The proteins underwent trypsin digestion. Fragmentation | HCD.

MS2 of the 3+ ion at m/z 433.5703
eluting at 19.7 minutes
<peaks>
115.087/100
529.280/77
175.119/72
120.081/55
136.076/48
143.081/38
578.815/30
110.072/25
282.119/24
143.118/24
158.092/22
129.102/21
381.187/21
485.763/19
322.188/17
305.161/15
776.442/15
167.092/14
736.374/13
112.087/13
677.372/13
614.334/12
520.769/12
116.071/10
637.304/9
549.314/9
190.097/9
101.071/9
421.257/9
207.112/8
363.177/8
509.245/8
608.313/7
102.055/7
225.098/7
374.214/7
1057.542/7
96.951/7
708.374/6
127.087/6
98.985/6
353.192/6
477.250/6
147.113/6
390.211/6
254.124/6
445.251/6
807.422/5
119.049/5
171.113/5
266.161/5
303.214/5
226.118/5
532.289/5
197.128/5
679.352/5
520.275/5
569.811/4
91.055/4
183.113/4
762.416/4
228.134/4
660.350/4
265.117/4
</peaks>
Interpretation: AAVSH[Carbamidomethyl]VQQVFR
Confidence in the match: probable, 90%
Calculated mass: 1297.6891 Da
Mass error: -0.0 ppm
Explained intensity: 72%
Residues the ladder does not order: none
Peak labels:
175.119,y1 +R
322.188,y2 +F
421.257,y3 +V
549.314,y4 +Q
677.372,y5 +Q
776.442,y6 +V
485.763,y7^2 +H[Carbamidomethyl]
529.280,y8^2 +S
353.192,y8^3
578.815,y9^2 +V
614.334,y10^2 +A
143.081,b2 +AA
158.092,y1-NH3
305.161,y2-NH3
532.289,y4-NH3
660.350,y5-NH3
477.250,y7-NH3^2
520.275,y8-H2O^2
520.769,y8-NH3^2
569.811,y9-H2O^2
115.087,a2
143.118,int AV-CO
171.113,int AV
228.134,int VQ
254.124,int SH[Carbamidomethyl]-CO
282.119,int SH[Carbamidomethyl]
363.177,int VSH[Carbamidomethyl]-H2O
381.187,int VSH[Carbamidomethyl]
509.245,int SH[Carbamidomethyl]VQ
101.071,immonium Q
110.072,immonium H
112.087,immonium R-NH3
120.081,immonium F